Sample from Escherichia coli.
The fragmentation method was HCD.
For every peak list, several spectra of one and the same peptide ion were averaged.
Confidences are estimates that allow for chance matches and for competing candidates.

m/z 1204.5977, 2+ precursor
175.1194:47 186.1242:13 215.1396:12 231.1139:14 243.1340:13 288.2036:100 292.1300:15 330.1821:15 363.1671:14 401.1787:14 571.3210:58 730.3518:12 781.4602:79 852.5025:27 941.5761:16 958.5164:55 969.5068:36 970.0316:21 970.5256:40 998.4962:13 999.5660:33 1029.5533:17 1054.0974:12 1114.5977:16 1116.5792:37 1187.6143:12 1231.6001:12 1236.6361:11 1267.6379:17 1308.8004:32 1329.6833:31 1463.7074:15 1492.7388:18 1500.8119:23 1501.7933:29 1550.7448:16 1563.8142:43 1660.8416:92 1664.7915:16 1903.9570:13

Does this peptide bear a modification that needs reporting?
No reportable modification.

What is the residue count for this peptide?
23 residues in total.

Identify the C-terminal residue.
Arginine [R].

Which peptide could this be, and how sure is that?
{"FTVSAGGQPAYSQDFAPLPADIR": 0.99}

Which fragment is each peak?
y1+ at 175.1194, y2+ at 288.2036, y5+ at 571.3210, y7+ at 781.4602, y8+ at 852.5025, y9+ at 999.5660, y10+ at 1114.5977, y12+ at 1329.6833, y13+ at 1492.7388, y15+ at 1660.8416, b2-H2O+ at 231.1139, b3-H2O+ at 330.1821, b8-H2O+ at 730.3518

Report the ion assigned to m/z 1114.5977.
mz=1114.5977; ion=y10+; description=the last 10 residues (DFAPLPADIR), charge 1+

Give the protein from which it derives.
Succinylornithine transaminase (astC, P77581), residues 144 to 166.

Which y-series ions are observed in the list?
y1, y2, y5, y7, y8, y9, y10, y12, y13 and y15.

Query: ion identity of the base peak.
What appears at m/z 288.2036 is y2+, namely the last 2 residues (IR), charge 1+.